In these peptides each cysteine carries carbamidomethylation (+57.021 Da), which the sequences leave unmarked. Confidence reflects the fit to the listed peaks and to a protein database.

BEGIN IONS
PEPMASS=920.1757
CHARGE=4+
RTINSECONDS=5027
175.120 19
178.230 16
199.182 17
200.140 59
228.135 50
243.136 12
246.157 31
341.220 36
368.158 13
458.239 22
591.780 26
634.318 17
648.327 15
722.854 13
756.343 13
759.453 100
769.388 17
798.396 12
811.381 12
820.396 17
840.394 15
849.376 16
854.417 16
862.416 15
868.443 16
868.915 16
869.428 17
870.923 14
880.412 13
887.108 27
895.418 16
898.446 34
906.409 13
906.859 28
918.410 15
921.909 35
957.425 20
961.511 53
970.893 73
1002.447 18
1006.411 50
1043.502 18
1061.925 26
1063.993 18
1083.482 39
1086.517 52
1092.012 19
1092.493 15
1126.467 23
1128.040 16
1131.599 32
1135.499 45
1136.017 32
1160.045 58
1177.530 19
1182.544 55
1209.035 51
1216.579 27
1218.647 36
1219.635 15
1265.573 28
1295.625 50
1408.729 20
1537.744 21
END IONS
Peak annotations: 175.120: y1+ | 246.157: y2+ | 458.239: y4+ | 591.780: b11++ | 648.327: b12++ | 769.388: b14++ | 820.396: y8-H3PO4+ | 868.915: b16++ | 895.418: precursor-H3PO4++++ | 906.859: y16++ | 921.909: y18-H3PO4++ | 957.425: y19-H3PO4++ | 970.893: y18++ | 1006.411: y19++ | 1061.925: y20-NH3++ | 1083.482: b10+ | 1126.467: y21-NH3++ | 1182.544: b11+ | 1295.625: b12+ | 1408.729: b13+ | 1537.744: b14+
Sequence: FLSEHPGGEEVLLEQAGADATESFEDVGHS[Phospho]PDAR via the M+1 peak (moderate, 65%); else FLSEHPGGEEVLLEQAGADATES[Phospho]FEDVGHSPDAR via the M+1 peak (very low, 15%); else FLSEHPGGEEVLLEQAGADAT[Phospho]ESFEDVGHSPDAR via the M+1 peak (very low, 10%)
Same sequence; the site is what is uncertain.
Protein's organism: Mus musculus; Neutral mass: 3676.674 Da (M+1 peak)

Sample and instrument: Source species: Mus musculus. Sample conditions: strain: C57; material: sensorimotor cortex homogenate; treatment: alpha-synuclein preformed fibrils; time: 3 months post-injection; extract: phosphopeptide enrichment (PolyMAC). Digestion was done with trypsin. Recorded with HCD fragmentation (instrument: Orbitrap Fusion Lumos).